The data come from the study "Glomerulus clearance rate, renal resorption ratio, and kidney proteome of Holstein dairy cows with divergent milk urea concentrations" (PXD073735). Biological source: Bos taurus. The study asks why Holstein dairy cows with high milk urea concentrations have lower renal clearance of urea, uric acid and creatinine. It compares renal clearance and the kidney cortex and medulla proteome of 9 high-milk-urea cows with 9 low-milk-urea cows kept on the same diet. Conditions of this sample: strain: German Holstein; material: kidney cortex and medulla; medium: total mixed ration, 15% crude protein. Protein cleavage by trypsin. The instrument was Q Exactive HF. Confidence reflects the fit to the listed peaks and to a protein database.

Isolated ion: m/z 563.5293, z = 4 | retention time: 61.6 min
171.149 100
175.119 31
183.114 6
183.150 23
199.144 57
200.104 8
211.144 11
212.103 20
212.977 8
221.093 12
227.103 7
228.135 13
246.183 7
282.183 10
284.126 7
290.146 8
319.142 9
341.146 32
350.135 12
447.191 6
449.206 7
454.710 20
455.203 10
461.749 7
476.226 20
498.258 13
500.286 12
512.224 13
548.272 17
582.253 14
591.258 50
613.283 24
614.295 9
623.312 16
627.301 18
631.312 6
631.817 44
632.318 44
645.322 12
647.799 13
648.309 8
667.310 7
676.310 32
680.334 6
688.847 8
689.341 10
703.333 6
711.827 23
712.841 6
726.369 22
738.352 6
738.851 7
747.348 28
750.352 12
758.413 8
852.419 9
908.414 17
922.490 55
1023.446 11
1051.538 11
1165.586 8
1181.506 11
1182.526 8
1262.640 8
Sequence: VVYGEPIAAGLGTDGTHHWDR
P(correct): 99%
Mods: none
Monoisotopic mass: 2250.0818 Da
Intensity explained: 59%
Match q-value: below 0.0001
Protein: Dihydropyrimidinase (DPYS, E1BFN6)
Taxon: Bos taurus
Order taken from the database: Y3-E5, G12-T13, G15-H17
Interpreted peaks: a2 171.149; y1 175.119; int PI-CO 183.150; b2 199.144; int AAG 200.104; int PI 211.144; int YG 221.093; int EP 227.103; int GLG 228.135; int PIA 282.183; int GEP 284.126; y2 290.146; int YGE 350.135; int YGEP 447.191; int VYGE 449.206; y7 2+ 454.710; y3 476.226; y8 2+ 512.224; b5 548.272; y10-H2O 2+ 582.253; y10 2+ 591.258; y4 613.283; b6 645.322; y11 2+ 647.799; y12-H2O 2+ 667.310; y12 2+ 676.310; y13 2+ 711.827; y14 2+ 747.348; b7 758.413; y16 2+ 852.419; y7 908.414; y8 1023.446; y10 1181.506
Probable co-eluting peptide: VVLNPNEPVVEWHR, 3+, precursor 563.30. Ions: y3 498.258; y4 627.301; y5 726.369; y7 922.490; y8 1051.538